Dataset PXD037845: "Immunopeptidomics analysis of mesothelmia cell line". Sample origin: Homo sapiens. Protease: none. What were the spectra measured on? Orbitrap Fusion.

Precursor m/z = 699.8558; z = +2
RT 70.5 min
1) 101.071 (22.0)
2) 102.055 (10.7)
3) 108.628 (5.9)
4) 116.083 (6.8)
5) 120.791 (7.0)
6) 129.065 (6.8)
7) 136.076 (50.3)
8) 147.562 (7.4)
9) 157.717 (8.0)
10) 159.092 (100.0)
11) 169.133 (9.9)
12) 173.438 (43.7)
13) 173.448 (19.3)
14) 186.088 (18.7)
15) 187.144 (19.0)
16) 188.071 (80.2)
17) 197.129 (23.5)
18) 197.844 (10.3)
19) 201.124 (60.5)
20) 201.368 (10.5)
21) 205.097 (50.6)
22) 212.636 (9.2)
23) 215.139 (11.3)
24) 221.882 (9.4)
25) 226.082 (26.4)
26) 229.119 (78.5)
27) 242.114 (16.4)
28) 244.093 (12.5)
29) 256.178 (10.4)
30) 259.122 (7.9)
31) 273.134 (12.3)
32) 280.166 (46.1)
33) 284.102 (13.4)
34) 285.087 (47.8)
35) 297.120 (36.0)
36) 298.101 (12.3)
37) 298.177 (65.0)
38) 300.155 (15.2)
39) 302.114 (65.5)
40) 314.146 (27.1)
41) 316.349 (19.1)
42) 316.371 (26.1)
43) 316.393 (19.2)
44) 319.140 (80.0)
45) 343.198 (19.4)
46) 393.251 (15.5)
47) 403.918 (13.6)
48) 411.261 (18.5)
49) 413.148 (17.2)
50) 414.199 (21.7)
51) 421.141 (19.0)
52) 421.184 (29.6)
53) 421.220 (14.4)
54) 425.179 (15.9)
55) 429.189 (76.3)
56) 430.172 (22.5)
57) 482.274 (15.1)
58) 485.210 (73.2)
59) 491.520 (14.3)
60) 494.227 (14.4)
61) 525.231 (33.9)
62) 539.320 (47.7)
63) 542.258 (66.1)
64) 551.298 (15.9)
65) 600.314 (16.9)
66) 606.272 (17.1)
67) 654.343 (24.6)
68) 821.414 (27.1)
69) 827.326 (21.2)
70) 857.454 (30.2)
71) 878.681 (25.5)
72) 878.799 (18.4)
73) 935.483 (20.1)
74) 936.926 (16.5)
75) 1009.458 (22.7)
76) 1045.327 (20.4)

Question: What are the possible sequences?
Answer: VEANQPVTIQNW - very strong

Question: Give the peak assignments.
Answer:
m/z 101.071: imm. Q
m/z 102.055: imm. E
m/z 159.092: imm. W
m/z 201.124: a2
m/z 205.097: y1
m/z 229.119: b2
m/z 280.166: internal PVT-H2O
m/z 298.177: internal PVT
m/z 300.155: b3
m/z 302.114: y2-NH3
m/z 314.146: internal ANQ
m/z 319.140: y2
m/z 343.198: internal TIQ
m/z 411.261: internal PVTI
m/z 414.199: b4
m/z 429.189: y3-H2O
m/z 430.172: y3-NH3
m/z 525.231: b5-NH3
m/z 539.320: internal PVTIQ
m/z 542.258: b5
m/z 821.414: b8-H2O
m/z 857.454: y7
m/z 935.483: b9-NH3